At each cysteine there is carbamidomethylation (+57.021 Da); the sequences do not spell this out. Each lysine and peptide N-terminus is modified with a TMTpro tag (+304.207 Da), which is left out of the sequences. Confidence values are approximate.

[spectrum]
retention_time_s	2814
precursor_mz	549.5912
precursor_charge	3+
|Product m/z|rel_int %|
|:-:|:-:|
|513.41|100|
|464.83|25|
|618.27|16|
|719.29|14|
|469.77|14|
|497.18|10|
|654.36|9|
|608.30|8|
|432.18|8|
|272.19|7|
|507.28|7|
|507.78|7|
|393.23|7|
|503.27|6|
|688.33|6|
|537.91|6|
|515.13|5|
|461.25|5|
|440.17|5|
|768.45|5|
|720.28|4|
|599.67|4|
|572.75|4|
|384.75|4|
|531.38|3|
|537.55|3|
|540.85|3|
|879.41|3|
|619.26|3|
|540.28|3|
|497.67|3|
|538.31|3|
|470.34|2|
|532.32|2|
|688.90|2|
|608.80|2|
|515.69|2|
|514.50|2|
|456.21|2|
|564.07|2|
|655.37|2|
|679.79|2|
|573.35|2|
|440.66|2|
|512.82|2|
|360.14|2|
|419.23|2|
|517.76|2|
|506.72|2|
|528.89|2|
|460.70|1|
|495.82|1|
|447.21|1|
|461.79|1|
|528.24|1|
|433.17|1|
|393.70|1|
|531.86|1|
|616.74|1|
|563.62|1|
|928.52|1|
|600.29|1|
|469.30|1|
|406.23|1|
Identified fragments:
y2 272.19
y3 432.18
y4 503.27
y5 618.27
y6 719.29
y7 879.41
y7^2 440.17
y8^2 497.18
b2 507.28
b3 654.36
b4 768.45
b5^2 464.83
b7^2 572.75
b8^2 608.30
b9^2 688.33
y3 isotope 433.17
y5 isotope 619.26
b3 isotope 655.37
y6 isotope 720.28
Interpretation: TTFNCTDACPR 0.99
Modified residues: only the fixed ones; Formula: C61[13C]7H108N18[15N]2O23S2; Monoisotopic mass: 1645.7513 Da; Error: +0.3 ppm; Share of listed intensity explained: 40%; Bonds covered: 8 of 10; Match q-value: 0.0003; Neutral mass: 1645.752 Da

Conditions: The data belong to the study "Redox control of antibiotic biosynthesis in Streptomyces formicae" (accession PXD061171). The sample was prepared from Streptomyces formicae. The sample: material: whole-cell biomass; medium: SFM agar; time: 5 days growth. The protein sample was treated with trypsin for digestion. Fragment spectra were generated by CID and measured on Orbitrap Eclipse. Fragments were measured at unit resolution, so match them within 0.5 m/z.